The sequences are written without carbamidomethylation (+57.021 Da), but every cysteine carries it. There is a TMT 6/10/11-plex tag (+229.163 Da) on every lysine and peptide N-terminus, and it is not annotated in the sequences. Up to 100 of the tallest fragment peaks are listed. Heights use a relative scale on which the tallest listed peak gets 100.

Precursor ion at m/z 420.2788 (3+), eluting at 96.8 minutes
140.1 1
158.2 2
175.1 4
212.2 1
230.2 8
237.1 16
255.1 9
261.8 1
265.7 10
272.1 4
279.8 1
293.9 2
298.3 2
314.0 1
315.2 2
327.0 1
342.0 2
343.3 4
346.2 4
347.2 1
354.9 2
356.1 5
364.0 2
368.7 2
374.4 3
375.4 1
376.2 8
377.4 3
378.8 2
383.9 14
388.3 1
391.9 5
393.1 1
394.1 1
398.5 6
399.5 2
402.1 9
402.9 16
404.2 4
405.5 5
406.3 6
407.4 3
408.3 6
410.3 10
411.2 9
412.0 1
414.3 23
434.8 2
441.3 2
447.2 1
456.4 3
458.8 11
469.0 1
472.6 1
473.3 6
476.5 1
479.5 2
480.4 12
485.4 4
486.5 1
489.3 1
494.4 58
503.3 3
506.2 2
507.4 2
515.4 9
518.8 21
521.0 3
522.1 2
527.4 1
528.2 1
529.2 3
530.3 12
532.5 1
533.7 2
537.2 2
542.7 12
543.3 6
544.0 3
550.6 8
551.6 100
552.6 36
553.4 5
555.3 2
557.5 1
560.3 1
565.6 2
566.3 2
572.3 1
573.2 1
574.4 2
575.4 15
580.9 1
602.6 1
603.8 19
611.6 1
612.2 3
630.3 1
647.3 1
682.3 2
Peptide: LLSSKPR [0.99]
Molecular formula: C51[13C]8H105N13[15N]2O14 | Theoretical neutral mass: 1257.8175 Da | Matched intensity: 21% | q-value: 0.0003 | Protein match: Interferon-induced, double-stranded RNA-activated protein kinase (Eif2ak2, Q63184) | Residues: 480-486 | Taxon: Rattus norvegicus | Residues the ladder does not order: S3-K5
Annotated peaks:
ion	m/z
y1	175.1
y2	272.1
y5^2	402.1
y6^2	458.8
b1	343.3
b2	456.4
b5^2	494.4
y2-NH3	255.1
a3	515.4
parent-H2O^3	414.3

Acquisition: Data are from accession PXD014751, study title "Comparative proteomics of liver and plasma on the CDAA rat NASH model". The sample was taken from Rattus norvegicus. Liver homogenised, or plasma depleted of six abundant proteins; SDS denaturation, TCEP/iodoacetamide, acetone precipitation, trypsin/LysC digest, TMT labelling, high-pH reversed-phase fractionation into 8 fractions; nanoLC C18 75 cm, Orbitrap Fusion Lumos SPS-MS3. Proteins were cut into peptides with trypsin. Spectra were acquired by CID fragmentation; the instrument was Orbitrap Fusion Lumos. MS2 resolution: low (0.5 m/z tolerance).